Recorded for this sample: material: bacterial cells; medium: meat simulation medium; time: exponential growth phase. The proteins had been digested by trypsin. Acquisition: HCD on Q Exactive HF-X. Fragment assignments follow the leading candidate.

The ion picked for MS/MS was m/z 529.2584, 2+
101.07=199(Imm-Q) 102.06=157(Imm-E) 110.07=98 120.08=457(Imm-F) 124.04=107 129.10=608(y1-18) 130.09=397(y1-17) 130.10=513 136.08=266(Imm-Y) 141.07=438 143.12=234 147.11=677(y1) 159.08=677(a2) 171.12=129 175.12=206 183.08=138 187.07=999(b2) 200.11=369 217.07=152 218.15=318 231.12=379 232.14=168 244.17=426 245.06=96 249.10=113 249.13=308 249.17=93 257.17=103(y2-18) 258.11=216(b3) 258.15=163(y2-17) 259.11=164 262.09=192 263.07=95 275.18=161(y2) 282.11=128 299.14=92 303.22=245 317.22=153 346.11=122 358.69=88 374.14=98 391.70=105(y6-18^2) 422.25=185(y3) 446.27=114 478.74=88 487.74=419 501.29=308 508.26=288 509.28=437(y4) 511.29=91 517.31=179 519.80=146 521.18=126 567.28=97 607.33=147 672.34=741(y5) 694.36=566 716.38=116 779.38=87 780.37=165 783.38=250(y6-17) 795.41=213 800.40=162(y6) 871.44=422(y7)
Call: GEAQYSFQK
P(correct): 99%
Intensity explained: 46%
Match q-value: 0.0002
Protein: GNAT family N-acetyltransferase (RAK27_00795, A0AAW9JNY3)
Position in protein: 128-136
Taxon: Carnobacterium maltaromaticum
Measured neutral mass: 1056.502 Da